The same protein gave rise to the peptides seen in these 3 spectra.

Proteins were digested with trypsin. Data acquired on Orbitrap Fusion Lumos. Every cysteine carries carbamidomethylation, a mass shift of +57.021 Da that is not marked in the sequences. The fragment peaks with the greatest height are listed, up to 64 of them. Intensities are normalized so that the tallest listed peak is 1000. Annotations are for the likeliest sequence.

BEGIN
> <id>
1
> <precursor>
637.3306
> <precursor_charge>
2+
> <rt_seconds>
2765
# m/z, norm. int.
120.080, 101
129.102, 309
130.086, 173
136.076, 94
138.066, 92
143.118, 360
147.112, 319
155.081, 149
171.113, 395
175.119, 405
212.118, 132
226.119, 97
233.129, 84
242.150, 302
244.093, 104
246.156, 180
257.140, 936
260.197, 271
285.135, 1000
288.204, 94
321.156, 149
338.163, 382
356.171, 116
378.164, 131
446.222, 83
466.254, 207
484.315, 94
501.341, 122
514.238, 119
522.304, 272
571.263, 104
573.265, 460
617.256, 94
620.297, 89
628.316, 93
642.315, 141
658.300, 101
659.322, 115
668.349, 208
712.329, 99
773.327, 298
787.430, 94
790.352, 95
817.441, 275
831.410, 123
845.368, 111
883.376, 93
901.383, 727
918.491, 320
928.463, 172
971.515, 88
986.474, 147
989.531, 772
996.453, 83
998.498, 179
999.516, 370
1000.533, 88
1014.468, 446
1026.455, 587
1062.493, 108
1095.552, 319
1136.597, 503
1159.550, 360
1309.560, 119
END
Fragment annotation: 147.11 -> y1, 260.20 -> y2, 501.34 -> y4, 817.44 -> y8, 918.49 -> y9, 989.53 -> y10, 1136.60 -> y11, 285.14 -> b2, 356.17 -> b3, 514.24 -> b5, 571.26 -> b6, 658.30 -> b7, 773.33 -> b8, 901.38 -> b9, 1014.47 -> b10, 129.10 -> y1-H2O, 130.09 -> y1-NH3, 484.32 -> y4-NH3, 971.52 -> y10-H2O, 338.16 -> b3-H2O, 378.16 -> b8-H2O^2, 883.38 -> b9-H2O, 996.45 -> b10-H2O, 257.14 -> a2, 986.47 -> a10, 242.15 -> int. QI, 244.09 -> int. DQ, 120.08 -> immonium F
Proposed sequence: HFATGGSDQIIK (prob. 99%)

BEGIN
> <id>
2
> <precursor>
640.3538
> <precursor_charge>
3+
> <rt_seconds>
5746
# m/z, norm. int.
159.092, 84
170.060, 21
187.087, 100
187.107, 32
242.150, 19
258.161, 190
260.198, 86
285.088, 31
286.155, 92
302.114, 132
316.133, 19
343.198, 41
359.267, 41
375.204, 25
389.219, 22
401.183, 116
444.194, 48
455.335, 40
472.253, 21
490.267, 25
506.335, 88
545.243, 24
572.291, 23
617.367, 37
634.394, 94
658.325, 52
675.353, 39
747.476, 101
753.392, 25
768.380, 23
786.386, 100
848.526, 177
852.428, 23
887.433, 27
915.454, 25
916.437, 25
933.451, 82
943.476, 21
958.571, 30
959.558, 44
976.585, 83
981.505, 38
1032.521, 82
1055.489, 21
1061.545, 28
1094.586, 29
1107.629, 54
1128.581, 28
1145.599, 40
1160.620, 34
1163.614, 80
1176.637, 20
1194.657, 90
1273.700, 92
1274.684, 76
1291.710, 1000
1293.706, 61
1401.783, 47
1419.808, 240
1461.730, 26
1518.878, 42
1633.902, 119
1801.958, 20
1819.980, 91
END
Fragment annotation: 260.20 -> y2, 359.27 -> y3, 506.34 -> y4, 634.39 -> y5, 747.48 -> y6, 848.53 -> y7, 976.59 -> y8, 1107.63 -> y9, 1194.66 -> y10, 1291.71 -> y11, 1419.81 -> y12, 1518.88 -> y13, 1633.90 -> y14, 1819.98 -> y15, 286.16 -> b2, 401.18 -> b3, 943.48 -> b8, 617.37 -> y5-NH3, 958.57 -> y8-H2O, 959.56 -> y8-NH3, 1176.64 -> y10-H2O, 1273.70 -> y11-H2O, 1274.68 -> y11-NH3, 1401.78 -> y12-H2O, 1801.96 -> y15-H2O, 258.16 -> a2, 242.15 -> int. LQ, 302.11 -> int. WD, 316.13 -> int. PSM, 343.20 -> int. DVK, 375.20 -> int. QFV, 389.22 -> int. LQF, 444.19 -> int. PSMQ, 490.27 -> int. TLQF, 545.24 -> int. PSMQT, 658.33 -> int. PSMQTL, 159.09 -> immonium W
Proposed sequence: VWDVKPSMQTLQFVLK (prob. 99%)

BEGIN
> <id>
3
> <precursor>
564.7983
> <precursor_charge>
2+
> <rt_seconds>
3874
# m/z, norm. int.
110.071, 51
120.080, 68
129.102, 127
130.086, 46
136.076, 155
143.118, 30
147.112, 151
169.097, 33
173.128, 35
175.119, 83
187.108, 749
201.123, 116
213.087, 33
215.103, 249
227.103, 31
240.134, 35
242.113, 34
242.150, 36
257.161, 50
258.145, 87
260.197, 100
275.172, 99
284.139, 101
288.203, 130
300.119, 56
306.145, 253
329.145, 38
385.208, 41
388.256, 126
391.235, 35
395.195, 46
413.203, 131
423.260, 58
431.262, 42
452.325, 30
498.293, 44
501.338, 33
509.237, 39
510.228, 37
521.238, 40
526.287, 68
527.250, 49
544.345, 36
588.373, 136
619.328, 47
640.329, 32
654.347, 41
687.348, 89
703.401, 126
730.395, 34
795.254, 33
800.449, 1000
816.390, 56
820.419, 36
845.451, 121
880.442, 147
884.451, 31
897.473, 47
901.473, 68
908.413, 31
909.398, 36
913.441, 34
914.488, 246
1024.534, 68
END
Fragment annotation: 147.11 -> y1, 275.17 -> y2, 388.26 -> y3, 501.34 -> y4, 588.37 -> y5, 703.40 -> y6, 800.45 -> y7, 914.49 -> y8, 215.10 -> b2, 329.15 -> b3, 129.10 -> y1-H2O, 130.09 -> y1-NH3, 257.16 -> y2-H2O, 258.15 -> y2-NH3, 897.47 -> y8-NH3, 187.11 -> a2, 173.13 -> int. SL-CO, 201.12 -> int. SL, 213.09 -> int. PD, 242.15 -> int. IQ, 300.12 -> int. PDS, 413.20 -> int. PDSL, 526.29 -> int. PDSLI, 654.35 -> int. PDSLIQ
Proposed sequence: DVNPDSLIQK (prob. 99%)

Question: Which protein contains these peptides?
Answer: Cilia- and flagella-associated protein 52 (g.14670, A0A1B6GZ07, Cuerna arida).

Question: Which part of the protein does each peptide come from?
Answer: DVNPDSLIQK (301-310), VWDVKPSMQTLQFVLK (483-498), HFATGGSDQIIK (599-610).

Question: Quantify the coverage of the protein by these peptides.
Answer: 38 of 734 residues (5%).